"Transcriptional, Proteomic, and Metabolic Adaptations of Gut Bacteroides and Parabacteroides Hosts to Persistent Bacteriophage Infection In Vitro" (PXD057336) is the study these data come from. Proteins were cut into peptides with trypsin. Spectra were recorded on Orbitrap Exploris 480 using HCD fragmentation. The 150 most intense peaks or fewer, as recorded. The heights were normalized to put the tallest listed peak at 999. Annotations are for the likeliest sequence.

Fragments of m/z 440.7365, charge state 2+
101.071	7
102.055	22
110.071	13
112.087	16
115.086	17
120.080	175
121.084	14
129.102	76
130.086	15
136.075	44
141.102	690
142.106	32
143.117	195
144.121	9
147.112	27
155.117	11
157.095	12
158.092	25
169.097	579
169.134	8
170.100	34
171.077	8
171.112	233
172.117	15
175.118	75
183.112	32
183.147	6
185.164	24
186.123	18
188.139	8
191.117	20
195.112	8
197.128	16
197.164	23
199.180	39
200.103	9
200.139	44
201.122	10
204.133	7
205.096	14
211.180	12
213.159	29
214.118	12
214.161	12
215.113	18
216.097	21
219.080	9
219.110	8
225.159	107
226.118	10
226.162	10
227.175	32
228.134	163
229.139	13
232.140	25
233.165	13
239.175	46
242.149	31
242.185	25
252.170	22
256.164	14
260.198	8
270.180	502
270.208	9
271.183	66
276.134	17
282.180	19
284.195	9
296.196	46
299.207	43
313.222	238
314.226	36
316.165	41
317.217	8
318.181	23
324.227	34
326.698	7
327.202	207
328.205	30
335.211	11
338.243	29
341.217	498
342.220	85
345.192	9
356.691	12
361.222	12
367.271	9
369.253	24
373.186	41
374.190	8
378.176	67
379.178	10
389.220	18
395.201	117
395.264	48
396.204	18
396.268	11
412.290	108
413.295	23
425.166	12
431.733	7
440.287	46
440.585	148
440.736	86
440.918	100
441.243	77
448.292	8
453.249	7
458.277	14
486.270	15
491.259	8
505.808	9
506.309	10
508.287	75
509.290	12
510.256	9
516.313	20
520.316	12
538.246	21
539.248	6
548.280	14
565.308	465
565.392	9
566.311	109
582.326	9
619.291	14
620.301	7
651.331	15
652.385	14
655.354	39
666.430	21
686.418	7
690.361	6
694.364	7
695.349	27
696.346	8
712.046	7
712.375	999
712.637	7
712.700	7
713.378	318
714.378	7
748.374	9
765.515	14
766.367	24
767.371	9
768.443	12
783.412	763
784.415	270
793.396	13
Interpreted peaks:
175.118	y1
232.140	y2
395.201	y3
508.287	y4
565.308	y5
712.375	y6
356.691	y6 2+
783.412	y7
169.097	b2
316.165	b3
373.186	b4
486.270	b5
158.092	y1-NH3
215.113	y2-NH3
378.176	y3-NH3
491.259	y4-NH3
548.280	y5-NH3
695.349	y6-NH3
141.102	a2
345.192	a4
458.277	a5
431.733	prec-H2O 2+
440.736	prec 2+
143.117	int(GI-CO)
171.112	int(GI)
191.117	int(AF-CO)
205.096	int(FG)
219.110	int(AF)
276.134	int(AFG)
318.181	int(FGI)
389.220	int(AFGI)
112.087	immonium R-NH3
120.080	immonium F
136.075	immonium Y
121.084	immonium F M+1
142.106	a2 M+1
144.121	int(GI-CO) M+1
170.100	b2 M+1
172.117	int(GI) M+1
374.190	b4 M+1
379.178	y3-NH3 M+1
396.204	y3 M+1
509.290	y4 M+1
566.311	y5 M+1
696.346	y6-NH3 M+1
713.378	y6 M+1
714.378	y6 M+2
784.415	y7 M+1
Call: PAFGIYGR
Conf.: 99%
Formula: C42H61N11O10
Cleavages seen: 7 of 7
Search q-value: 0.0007
Neutral mass: 879.458 Da